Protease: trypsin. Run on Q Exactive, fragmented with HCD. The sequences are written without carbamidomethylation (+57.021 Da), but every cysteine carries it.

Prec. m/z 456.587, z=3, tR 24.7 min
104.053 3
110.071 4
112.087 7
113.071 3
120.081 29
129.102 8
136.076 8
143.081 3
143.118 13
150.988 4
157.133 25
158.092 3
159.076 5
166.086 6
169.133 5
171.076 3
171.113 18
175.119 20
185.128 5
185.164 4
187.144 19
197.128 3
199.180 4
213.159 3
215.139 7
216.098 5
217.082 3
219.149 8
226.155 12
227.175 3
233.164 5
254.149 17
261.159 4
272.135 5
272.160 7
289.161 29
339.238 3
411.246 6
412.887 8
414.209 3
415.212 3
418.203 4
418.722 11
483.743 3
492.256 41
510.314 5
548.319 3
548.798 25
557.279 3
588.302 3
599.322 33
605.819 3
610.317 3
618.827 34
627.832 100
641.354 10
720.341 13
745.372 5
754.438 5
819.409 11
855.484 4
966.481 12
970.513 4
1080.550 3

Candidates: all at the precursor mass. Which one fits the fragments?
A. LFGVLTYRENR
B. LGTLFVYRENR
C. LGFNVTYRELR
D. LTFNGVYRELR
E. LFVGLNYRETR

Option B. Match counts for b and y ions: 5 for A, 10 for B, 5 for C, 4 for D and 3 for E.

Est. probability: 0.99
What each peak is:
  112.087 imm. R-NH3
  120.081 imm. F
  136.076 imm. Y
  143.118 a2
  158.092 y1-NH3
  159.076 GT internal
  171.113 b2
  175.119 y1
  187.144 TL-CO internal
  197.128 TL-H2O internal
  215.139 TL internal
  233.164 LF-CO internal
  254.149 b3-H2O
  261.159 LF internal
  272.135 y2-NH3
  272.160 b3
  289.161 y2
  418.203 y3
  418.722 y6^2
  483.743 y7-NH3^2
  492.256 y7^2
  548.798 y8^2
  557.279 y4-NH3
  599.322 y9^2
  618.827 y10-H2O^2
  627.832 y10^2
  720.341 y5-NH3
  819.409 y6-NH3
  966.481 y7-NH3
Probably co-isolated: AINTDTIMVHVR (3+, m/z 457.25): b2 185.128, y3 411.246, y4 510.314, y5 641.354, y6 754.438, y7 855.484, y8 970.513